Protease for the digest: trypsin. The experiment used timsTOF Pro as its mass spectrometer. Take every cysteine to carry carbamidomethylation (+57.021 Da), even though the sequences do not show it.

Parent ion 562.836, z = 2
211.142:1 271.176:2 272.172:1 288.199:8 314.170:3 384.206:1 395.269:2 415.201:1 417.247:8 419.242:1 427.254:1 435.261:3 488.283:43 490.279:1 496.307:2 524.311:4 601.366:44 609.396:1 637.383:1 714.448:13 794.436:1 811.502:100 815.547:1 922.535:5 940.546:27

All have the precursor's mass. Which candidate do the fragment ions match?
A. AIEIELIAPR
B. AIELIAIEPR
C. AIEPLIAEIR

AIEPLIAEIR, listed as C.

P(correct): 0.99
What each peak is:
811.502 y7
601.366 y5
488.283 y4
940.546 y8
714.448 y6
288.199 y2
417.247 y3
922.535 y8-H2O
524.311 b5
314.170 b3
271.176 y2-NH3
211.142 internal PL
637.383 b6
427.254 internal LIAE
609.396 a6